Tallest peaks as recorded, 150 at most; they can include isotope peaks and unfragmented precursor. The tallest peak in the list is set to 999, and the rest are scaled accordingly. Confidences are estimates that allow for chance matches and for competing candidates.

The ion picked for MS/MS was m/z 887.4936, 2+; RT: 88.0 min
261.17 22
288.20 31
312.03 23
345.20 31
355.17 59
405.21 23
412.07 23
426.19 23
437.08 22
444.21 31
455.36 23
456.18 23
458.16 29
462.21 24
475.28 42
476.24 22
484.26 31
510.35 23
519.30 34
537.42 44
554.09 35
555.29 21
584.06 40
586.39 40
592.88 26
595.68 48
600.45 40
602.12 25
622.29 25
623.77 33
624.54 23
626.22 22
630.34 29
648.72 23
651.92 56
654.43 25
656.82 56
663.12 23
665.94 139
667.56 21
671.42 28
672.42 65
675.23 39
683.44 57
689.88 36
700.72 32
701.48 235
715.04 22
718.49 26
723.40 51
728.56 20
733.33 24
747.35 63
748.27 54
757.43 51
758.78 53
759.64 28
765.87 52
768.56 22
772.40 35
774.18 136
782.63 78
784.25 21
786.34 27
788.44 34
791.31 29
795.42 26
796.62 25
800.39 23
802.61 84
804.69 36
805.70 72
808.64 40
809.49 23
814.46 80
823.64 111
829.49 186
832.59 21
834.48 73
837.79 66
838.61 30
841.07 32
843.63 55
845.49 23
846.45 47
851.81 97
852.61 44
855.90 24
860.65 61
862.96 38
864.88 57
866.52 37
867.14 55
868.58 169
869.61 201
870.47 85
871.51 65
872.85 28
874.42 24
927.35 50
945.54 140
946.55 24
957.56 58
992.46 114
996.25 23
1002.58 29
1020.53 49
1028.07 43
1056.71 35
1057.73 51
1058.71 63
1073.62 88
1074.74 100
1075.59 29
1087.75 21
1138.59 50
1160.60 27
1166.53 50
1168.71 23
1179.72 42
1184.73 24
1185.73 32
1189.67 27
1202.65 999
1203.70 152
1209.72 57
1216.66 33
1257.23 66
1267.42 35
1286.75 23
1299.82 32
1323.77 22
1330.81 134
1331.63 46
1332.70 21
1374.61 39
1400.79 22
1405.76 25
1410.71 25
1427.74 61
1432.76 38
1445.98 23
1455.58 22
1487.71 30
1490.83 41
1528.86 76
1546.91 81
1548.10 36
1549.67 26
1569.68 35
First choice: VQTDKPIYKPEQTVK (prob. 99%)
PTMs: none
Chemical formula: C80H132N20O25
Calculated mass: 1772.9672 Da
Error: +3.0 ppm
Backbone bonds with an ion: 8 of 14
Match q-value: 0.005
Peptide ends: one end was not made by the enzyme
Fragment annotation: {"1202.65": "y(10)", "701.48": "y(6)", "829.49": "y(7)", "1203.70": "y(10) isotope", "945.54": "b(8)", "665.94": "y(11)^2", "774.18": "y(13)^2", "1330.81": "y(11)", "992.46": "y(8)", "1073.62": "b(9)", "1546.91": "y(13)", "814.46": "b(14)^2", "683.44": "y(6)-H2O", "1331.63": "y(11) isotope", "475.28": "y(4)", "1548.10": "y(13) isotope", "1185.73": "y(10)-NH3", "1299.82": "b(11)", "444.21": "b(4)", "1410.71": "b(12)-NH3", "1184.73": "y(10)-H2O", "946.55": "b(8) isotope", "426.19": "b(4)-H2O"}

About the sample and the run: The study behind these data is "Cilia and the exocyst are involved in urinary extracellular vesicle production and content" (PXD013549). Origin (species): Canis lupus familiaris. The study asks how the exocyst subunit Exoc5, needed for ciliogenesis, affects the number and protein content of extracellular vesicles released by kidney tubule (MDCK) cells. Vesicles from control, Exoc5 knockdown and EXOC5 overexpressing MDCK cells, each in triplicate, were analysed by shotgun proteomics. Conditions of this sample: strain: MDCK; material: extracellular vesicles from conditioned medium; medium: MEM with 5% exosome-depleted FBS; extract: ultracentrifugation pellet, tryptic digest. The protease here was trypsin. Instrument = LTQ Orbitrap Elite. MS2 resolution: low (0.5 m/z tolerance).